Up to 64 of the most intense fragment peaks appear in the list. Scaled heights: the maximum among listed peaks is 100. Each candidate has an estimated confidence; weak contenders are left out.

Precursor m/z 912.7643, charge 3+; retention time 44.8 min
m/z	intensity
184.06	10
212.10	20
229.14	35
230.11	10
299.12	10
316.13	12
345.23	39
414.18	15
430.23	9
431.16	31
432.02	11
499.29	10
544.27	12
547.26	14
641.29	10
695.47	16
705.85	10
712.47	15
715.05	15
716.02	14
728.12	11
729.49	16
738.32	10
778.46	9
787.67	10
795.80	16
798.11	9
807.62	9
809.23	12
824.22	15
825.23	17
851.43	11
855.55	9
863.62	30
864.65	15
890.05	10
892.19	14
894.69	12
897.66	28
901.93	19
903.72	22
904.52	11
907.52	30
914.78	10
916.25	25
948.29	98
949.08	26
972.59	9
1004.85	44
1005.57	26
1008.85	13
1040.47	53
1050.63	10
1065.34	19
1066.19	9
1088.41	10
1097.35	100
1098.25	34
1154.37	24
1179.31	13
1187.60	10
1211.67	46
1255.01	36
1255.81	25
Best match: NNSDINAITM[+15.9949]GSLTTHAAFVDSDPTK
Estimated confidence: 99%
Molecular formula: C114H182N32O44S; Precursor error: +0.1 ppm; Intensity explained: 50%; Backbone bonds with an ion: 15 of 25; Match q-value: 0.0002; From protein: Uncharacterized protein (Ccel_3182, B8I0E6); Protein positions: 103-128
Peak identities:
184.06	10	?
212.10	20	b2-NH3
229.14	35	b2
230.11	10	?
299.12	10	b3-NH3
316.13	12	b3
345.23	39	y3
414.18	15	b4-NH3
430.23	9	?
431.16	31	b4
432.02	11	b4 M+1
499.29	10	?
544.27	12	b5
547.26	14	y5
641.29	10	b6-NH3
695.47	16	y13^2
705.85	10	?
712.47	15	?
715.05	15	?
716.02	14	?
728.12	11	?
729.49	16	b7
738.32	10	?
778.46	9	?
787.67	10	?
795.80	16	y15^2
798.11	9	?
807.62	9	?
809.23	12	?
824.22	15	y16^2
825.23	17	?
851.43	11	?
855.55	9	?
863.62	30	?
864.65	15	?
890.05	10	?
892.19	14	?
894.69	12	?
897.66	28	y17^2
901.93	19	?
903.72	22	?
904.52	11	?
907.52	30	?
914.78	10	?
916.25	25	?
948.29	98	y18^2
949.08	26	?
972.59	9	?
1004.85	44	y19^2
1005.57	26	?
1008.85	13	?
1040.47	53	y20^2
1050.63	10	y10
1065.34	19	?
1066.19	9	?
1088.41	10	?
1097.35	100	y21^2
1098.25	34	?
1154.37	24	?
1179.31	13	?
1187.60	10	y11
1211.67	46	?
1255.01	36	y24^2
1255.81	25	?

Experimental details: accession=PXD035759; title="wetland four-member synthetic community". Sample conditions: organism: Ruminiclostridium cellulolyticum + Desulfovibrio vulgaris + Methanospirillum hungatei + Methanosaeta concilii; strain: H10 + Hildenborough + JF-1 + GP6; material: cells (quad-culture cell pellet); medium: modified VM medium with 10 g/L cellulose. The digesting enzyme was trypsin. Tandem mass spectra were obtained on LTQ Orbitrap Elite by means of HCD fragmentation. Fragment m/z values are accurate only to about 0.5.